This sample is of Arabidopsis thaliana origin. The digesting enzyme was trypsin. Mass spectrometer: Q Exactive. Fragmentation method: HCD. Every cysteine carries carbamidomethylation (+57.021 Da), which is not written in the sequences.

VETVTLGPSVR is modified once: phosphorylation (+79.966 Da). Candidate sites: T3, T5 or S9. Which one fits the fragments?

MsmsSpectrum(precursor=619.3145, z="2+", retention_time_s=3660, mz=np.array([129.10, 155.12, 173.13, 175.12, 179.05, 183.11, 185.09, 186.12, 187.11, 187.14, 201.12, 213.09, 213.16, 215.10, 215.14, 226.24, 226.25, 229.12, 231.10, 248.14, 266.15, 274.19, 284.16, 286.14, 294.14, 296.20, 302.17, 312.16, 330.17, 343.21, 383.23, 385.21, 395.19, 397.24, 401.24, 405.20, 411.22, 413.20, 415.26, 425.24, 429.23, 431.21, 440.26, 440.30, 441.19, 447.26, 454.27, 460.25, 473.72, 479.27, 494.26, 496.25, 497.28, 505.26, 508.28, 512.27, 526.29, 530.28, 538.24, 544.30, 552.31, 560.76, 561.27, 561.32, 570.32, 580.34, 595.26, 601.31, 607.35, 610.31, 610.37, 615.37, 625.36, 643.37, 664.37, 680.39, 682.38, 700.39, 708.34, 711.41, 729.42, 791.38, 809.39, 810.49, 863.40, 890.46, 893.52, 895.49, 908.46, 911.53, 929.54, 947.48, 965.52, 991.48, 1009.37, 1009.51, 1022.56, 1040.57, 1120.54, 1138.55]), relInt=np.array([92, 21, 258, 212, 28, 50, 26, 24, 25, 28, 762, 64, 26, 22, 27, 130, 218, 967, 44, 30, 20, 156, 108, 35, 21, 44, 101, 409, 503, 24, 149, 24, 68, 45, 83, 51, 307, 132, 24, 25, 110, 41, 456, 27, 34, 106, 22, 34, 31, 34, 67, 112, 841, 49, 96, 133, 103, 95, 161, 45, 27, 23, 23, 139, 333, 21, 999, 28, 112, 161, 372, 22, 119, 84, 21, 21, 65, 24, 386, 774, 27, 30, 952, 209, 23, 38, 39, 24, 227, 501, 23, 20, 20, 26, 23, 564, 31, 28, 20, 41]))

y4 at 538.24, y5 at 595.26 and y6 at 708.34 can be explained by S9 but not by T5. Evidence: b3 at 330.17, y5 at 595.26 and y7 at 809.39. Fits S9. Does not fit T3. The answer is S9, corresponding to VETVTLGPS[Phospho]VR.

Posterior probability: 0.99
Ions assigned:
175.12	y1
274.19	y2
441.19	y3
538.24	y4
595.26	y5
708.34	y6
809.39	y7
405.20	y7++
908.46	y8
1009.51	y9
505.26	y9++
1138.55	y10
229.12	b2
330.17	b3
429.23	b4
530.28	b5
643.37	b6
700.39	b7
343.21	y3-H3PO4
440.26	y4-H3PO4
497.28	y5-H3PO4
610.37	y6-H3PO4
711.41	y7-H3PO4
791.38	y7-H2O
810.49	y8-H3PO4
890.46	y8-H2O
911.53	y9-H3PO4
496.25	y9-H2O++
1040.57	y10-H3PO4
1120.54	y10-H2O
561.27	y10-NH3++
312.16	b3-H2O
411.22	b4-H2O
512.27	b5-H2O
625.36	b6-H2O
682.38	b7-H2O
201.12	a2
302.17	a3
401.24	a4
615.37	a6
570.32	precursor-H3PO4++
610.31	precursor-H2O++
187.14	int. TL-CO
213.09	int. ET-H2O
215.14	int. TL
231.10	int. ET
415.26	int. TVTL
431.21	int. ETVT